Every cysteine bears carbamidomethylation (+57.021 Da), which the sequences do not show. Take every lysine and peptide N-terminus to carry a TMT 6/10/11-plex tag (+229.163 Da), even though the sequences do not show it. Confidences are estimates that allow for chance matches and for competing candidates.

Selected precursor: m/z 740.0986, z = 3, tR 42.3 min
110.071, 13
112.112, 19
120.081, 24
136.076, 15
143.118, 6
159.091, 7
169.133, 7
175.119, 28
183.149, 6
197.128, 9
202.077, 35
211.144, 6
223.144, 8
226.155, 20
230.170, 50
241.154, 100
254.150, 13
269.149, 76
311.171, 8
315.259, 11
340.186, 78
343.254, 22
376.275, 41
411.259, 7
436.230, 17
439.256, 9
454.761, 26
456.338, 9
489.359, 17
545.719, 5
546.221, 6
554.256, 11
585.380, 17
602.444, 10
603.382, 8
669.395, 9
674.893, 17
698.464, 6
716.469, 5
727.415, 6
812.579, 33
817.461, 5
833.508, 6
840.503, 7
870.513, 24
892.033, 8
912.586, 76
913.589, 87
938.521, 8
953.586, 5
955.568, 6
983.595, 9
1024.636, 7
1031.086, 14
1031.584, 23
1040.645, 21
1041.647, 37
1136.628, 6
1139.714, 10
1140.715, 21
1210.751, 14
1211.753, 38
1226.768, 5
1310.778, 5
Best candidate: LIEIGDLVIDKDNFR - confident
Mods: only the fixed ones
Chemical formula: C95[13C]8H170N22[15N]2O29
Calculated mass: 2217.2775 Da
Explained intensity: 23%
Bonds covered: 10 of 14
Precursor neutral mass: 2217.274 Da
Order not fixed by the main ion series: G5-D6, I9-D10, K11-D12, N13-F14
Annotation: y1 at 175.119; y3 at 436.230; y5²⁺ at 454.761; y7 at 1136.628; y9²⁺ at 674.893; y12²⁺ at 817.461; y14²⁺ at 938.521; b1 at 343.254; b2 at 456.338; b3 at 585.380; b4 at 698.464; b6 at 870.513; b7 at 983.595; b10 at 1310.778; b12²⁺ at 892.033; a1 at 315.259; F immonium at 120.081; tag ion at 230.170

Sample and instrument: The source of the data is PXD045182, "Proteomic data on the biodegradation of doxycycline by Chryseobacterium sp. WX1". Origin (species): Chryseobacterium sp. P567. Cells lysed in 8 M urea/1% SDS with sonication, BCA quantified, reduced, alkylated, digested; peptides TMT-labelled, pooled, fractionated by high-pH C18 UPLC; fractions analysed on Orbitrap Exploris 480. Recorded for this sample: strain: WX1; material: cells; time: 24 h; medium: doxycycline degradation medium. Proteolytic enzyme: trypsin. Which instrument and fragmentation? Orbitrap Exploris 480 and HCD.